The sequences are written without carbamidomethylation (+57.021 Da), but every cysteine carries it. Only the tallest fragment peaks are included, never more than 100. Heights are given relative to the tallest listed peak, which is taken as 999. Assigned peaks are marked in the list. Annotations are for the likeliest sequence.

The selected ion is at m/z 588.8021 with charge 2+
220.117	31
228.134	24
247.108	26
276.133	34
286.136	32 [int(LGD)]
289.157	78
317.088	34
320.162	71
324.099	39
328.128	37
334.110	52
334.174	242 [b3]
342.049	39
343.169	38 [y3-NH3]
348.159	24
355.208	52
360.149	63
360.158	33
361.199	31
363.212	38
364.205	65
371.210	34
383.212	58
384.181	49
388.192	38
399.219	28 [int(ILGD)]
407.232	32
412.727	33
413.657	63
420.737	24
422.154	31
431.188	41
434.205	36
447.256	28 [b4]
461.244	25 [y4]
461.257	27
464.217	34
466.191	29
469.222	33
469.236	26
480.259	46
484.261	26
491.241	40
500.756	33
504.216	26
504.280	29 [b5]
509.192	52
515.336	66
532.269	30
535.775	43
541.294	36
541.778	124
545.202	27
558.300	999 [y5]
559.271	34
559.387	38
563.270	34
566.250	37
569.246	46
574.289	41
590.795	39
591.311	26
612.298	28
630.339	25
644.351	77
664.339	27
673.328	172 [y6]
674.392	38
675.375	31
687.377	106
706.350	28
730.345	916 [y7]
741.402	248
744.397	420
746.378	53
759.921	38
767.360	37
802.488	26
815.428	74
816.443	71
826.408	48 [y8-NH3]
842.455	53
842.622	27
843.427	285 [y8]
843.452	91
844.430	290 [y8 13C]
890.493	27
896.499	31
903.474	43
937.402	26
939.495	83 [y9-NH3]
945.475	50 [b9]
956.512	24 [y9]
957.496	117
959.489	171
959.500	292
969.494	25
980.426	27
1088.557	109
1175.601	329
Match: GYILGDPTQGR
Confidence: 0.99
Runners-up: none
Calculated monoisotopic mass: 1175.5935 Da
Precursor mass error: -3.3 ppm
Explained intensity: 40%
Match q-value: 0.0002
Precursor neutral mass: 1175.590 Da

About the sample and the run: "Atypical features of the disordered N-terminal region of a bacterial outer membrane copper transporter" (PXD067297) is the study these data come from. Sampled organism(s): Caulobacter vibrioides NA1000. The peptides come from proteins digested with trypsin. These spectra were measured on timsTOF Pro.